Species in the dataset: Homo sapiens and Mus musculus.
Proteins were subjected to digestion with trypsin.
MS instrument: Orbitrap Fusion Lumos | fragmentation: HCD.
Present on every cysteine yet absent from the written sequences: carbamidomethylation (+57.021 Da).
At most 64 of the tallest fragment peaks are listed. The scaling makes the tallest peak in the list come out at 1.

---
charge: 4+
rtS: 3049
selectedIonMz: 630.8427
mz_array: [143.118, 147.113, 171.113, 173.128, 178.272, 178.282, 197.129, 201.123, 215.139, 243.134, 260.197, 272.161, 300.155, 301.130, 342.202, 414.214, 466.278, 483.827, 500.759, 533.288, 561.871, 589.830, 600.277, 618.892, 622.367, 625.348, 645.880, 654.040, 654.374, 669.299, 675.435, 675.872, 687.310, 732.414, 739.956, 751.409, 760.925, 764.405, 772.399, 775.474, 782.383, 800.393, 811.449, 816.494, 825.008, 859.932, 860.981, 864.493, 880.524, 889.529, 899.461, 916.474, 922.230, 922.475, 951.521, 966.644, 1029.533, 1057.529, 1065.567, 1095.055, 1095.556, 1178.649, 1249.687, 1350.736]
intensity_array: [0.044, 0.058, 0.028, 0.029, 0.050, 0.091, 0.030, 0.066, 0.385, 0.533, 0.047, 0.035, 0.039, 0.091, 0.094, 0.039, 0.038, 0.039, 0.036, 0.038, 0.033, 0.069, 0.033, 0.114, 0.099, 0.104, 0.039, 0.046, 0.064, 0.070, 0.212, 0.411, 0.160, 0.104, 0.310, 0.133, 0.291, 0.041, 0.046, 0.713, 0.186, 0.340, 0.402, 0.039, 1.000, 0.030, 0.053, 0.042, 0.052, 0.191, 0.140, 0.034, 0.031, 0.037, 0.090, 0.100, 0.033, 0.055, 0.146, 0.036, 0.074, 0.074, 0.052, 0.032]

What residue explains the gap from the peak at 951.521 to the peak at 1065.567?
The distance between the peaks is 114.046, which fits the residue mass of asparagine (N), 114.043.

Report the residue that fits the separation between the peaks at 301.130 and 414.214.
Subtraction gives 113.084, which matches the residue mass of leucine or isoleucine (L/I) (113.084).

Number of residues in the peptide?
Length: 23 residues.

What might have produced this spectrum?
YHLADSLVTGITALNSIEGVYRK
Probability correct: 0.99

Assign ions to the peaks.
243.13 int. IE; 675.87 y12++; 811.45 y15++; 215.14 int. IT; 800.39 b7; 760.93 y14++; 782.38 b7-H2O; 687.31 b6; 1065.57 y9; 899.46 b8; 751.41 y6; 625.35 y11++; 732.41 y13++; 622.37 y5; 301.13 b2; 951.52 y8; 1178.65 y10; 669.30 b6-H2O; 589.83 y10++; 201.12 int. SL; 147.11 y1; 1057.53 b10; 860.98 y16++; 1249.69 y11; 772.40 a7; 143.12 int. GI-CO; 864.49 y7; 300.16 int. LAD; 414.21 b3; 466.28 y3; 533.29 y9++; 500.76 b9++; 272.16 int. TGI; 1029.53 a10; 600.28 b5; 1350.74 y12; 197.13 int. IT-H2O; 173.13 int. SL-CO; 171.11 int. GI

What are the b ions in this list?
b2, b3, b5, b6, b7, b8, b9 and b10.

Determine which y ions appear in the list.
y1, y3, y5, y6, y7, y8, y9, y10, y11, y12, y13, y14, y15 and y16.

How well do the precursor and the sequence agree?
A theoretical m/z of 630.8419 puts the error at +1.3 ppm.

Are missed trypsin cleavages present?
1, on the C-terminal side of R22.